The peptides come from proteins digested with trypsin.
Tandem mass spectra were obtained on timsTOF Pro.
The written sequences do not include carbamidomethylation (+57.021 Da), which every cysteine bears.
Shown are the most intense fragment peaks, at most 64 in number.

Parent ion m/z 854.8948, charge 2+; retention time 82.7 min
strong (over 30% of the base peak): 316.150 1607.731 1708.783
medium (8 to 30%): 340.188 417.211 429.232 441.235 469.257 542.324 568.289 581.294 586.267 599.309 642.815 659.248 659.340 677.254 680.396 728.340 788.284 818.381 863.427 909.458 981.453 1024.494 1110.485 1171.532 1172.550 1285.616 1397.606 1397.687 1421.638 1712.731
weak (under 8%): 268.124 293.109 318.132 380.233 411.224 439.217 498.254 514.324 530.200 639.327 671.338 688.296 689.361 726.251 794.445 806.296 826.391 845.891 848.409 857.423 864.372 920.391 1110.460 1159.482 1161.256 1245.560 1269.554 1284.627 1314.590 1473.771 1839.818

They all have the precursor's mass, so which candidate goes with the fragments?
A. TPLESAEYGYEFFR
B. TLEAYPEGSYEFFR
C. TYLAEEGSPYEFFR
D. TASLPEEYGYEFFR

The peptide is TPLESAEYGYEFFR (A).

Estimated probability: 0.99
What each peak is: 340.19: internal-PLE; 441.24: b4; 469.26: y3; 498.25: internal-PLESA; 581.29: b6-H2O; 599.31: b6; 728.34: b7; 818.38: y6; 845.89: parent-H2O 2+; 981.45: y7; 1110.49: y8; 1397.61: y11; 1607.73: y13; 1708.78: parent